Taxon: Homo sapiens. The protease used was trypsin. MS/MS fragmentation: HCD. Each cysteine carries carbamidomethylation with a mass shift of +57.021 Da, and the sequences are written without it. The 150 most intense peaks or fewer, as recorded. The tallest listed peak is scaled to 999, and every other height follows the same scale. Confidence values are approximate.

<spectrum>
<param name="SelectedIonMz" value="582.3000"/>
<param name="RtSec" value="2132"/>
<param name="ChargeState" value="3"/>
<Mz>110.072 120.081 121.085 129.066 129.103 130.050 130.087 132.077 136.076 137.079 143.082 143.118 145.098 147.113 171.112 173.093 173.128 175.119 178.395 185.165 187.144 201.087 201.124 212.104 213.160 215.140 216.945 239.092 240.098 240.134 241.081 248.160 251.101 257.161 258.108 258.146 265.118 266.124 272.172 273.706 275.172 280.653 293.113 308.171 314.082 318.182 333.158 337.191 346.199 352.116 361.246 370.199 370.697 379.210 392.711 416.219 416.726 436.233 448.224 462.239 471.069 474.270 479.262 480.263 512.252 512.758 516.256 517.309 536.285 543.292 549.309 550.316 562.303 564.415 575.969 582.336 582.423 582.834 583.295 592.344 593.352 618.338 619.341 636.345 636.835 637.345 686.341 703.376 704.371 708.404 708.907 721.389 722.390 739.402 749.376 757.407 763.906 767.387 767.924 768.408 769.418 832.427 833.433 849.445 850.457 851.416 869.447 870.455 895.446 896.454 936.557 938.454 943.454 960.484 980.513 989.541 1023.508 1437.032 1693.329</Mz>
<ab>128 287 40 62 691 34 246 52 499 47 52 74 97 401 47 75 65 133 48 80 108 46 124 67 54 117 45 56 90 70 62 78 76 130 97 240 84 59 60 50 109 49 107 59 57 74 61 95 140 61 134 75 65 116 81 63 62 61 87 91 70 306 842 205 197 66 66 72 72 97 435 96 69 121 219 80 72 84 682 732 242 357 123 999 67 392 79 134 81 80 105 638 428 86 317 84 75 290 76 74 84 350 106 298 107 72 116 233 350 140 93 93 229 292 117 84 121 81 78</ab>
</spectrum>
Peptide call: AAVHGLSMQQEIGFQK via the M+1 peak
Confidence: 90%
Mods: none; Share of listed intensity explained: 63%; Bond coverage: 12 of 15; Source protein: DNA polymerase epsilon catalytic subunit A (POLE, Q07864); Observed mass: 1743.878 Da (M+1 peak)
Marked peaks: 147.113 y1 | 275.172 y2 | 479.262 y4 | 240.134 y4(2+) | 592.344 y5 | 721.389 y6 | 849.445 y7 | 143.082 b2 | 379.210 b4 | 436.233 b5 | 549.309 b6 | 636.345 b7 | 767.387 b8 | 895.446 b9 | 448.224 b9(2+) | 1023.508 b10 | 512.252 b10(2+) | 129.103 y1-H2O | 130.087 y1-NH3 | 257.161 y2-H2O | 258.146 y2-NH3 | 462.239 y4-NH3 | 703.376 y6-H2O | 832.427 y7-NH3 | 416.219 y7-H2O(2+) | 960.484 y8-NH3 | 618.338 b7-H2O | 749.376 b8-H2O | 575.969 prec-H2O(3+) | 143.118 AV-CO internal | 171.112 AV internal | 173.128 LS-CO internal | 201.124 LS internal | 240.098 QE-H2O internal | 258.108 QE internal | 308.171 AVH internal | 318.182 IGF internal | 333.158 GFQ internal | 110.072 H immonium | 120.081 F immonium | 121.085 F immonium 13C | 480.263 y4 13C | 512.758 b10(2+) 13C | 550.316 b6 13C | 593.352 y5 13C | 619.341 b7-H2O 13C | 637.345 b7 13C | 722.390 y6 13C | 833.433 y7-NH3 13C | 896.454 b9 13C